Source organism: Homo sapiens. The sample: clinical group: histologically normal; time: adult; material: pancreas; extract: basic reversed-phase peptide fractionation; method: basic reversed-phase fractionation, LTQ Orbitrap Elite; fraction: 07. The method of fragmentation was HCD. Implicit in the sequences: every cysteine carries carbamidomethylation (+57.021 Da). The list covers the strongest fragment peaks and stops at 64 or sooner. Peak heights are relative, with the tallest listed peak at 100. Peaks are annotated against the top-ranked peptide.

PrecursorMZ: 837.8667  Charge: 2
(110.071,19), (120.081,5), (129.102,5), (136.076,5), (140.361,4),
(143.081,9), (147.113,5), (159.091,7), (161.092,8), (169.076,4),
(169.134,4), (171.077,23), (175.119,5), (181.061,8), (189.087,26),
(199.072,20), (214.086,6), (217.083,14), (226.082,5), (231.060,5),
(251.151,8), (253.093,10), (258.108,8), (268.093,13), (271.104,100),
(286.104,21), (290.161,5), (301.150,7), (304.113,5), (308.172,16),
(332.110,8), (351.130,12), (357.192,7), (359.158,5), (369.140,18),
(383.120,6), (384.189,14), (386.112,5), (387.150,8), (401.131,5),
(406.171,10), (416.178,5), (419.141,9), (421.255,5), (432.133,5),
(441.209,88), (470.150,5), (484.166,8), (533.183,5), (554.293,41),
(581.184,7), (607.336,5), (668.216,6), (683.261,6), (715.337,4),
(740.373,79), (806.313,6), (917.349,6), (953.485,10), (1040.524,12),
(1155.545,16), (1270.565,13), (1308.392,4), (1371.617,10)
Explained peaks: 271.104 (y_2 +HD), 384.189 (y_3 +L), 441.209 (y_4 +G), 554.293 (y_5 +I), 740.373 (y_6 +W), 953.485 (y_8 +NV), 1040.524 (y_9 +S), 1155.545 (y_10 +D), 1270.565 (y_11 +D), 1371.617 (y_12 +T), 217.083 (b_2 +ES), 304.113 (b_3 +S), 253.093 (y_2-H2O), 199.072 (b_2-H2O), 286.104 (b_3-H2O), 387.150 (b_4-H2O), 917.349 (b_9-H2O), 189.087 (a_2), 231.060 (int DD), 251.151 (int LH), 301.150 (int SNV), 308.172 (int GLH), 332.110 (int TDD), 357.192 (int WIG), 416.178 (int DSNV), 419.141 (int STDD), 421.255 (int IGLH), 432.133 (int DDSN), 110.071 (Imm-H), 159.091 (Imm-W)
Candidate: ESSTDDSNVWIGLHD (99%)
Modified residues: none; Molecular formula: C70H103N19O29; Monoisotopic mass: 1673.7169 Da; Precursor mass error: +1.2 ppm; Matched intensity: 71%; From protein: Lithostathine-1-beta (REG1B, P48304); Protein positions: 90-104; Taxon: Homo sapiens; Order taken from the database: E1-S2, N8-V9, H14-D15